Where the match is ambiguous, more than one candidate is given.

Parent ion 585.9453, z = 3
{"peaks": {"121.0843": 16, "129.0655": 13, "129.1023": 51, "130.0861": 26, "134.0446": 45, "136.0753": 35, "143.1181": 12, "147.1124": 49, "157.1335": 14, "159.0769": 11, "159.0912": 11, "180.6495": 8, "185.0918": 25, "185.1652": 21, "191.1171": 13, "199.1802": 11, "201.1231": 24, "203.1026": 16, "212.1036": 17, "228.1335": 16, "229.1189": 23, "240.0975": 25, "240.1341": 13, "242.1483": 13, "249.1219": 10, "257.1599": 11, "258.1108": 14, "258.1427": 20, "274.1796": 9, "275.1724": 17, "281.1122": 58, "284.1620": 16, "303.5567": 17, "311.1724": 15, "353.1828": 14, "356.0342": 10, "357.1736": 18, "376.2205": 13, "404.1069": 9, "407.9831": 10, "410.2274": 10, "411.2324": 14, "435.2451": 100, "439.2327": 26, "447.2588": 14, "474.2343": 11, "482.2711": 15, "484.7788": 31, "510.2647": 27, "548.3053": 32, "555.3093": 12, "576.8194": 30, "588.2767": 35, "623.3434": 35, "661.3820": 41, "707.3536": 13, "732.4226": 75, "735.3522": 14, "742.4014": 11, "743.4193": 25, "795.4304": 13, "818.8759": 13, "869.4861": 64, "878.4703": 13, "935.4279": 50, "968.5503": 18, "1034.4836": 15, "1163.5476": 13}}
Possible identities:
- NPVNYFAEVEQLAFD (high)
Chemical formula: C81H114N18O26 | Theoretical neutral mass: 1754.8152 Da | Precursor error: -0.6 ppm | Intensity explained: 20% | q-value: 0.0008 | Source protein: Catalase (CAT, P00432) | Residues: 321-335 | Measured neutral mass: 1754.814 Da | Termini: one end was not made by the enzyme
Peak labels: 281.11 y2; 935.43 b8; 134.04 y1; 588.28 b5; 136.08 Imm-Y; 212.10 b2; 311.17 b3; 1034.48 b9; 735.35 b6; 707.35 a6; 1163.55 b10

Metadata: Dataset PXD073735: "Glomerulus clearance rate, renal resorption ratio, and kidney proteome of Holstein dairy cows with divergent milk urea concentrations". Species sampled: Bos taurus. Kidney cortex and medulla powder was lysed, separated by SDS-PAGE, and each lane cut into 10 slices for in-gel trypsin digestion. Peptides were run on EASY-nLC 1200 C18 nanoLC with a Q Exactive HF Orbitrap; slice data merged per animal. The sample: strain: German Holstein; material: kidney cortex and medulla; medium: total mixed ration, 15% crude protein. The peptides come from proteins digested with trypsin. The measurements were made on Q Exactive HF.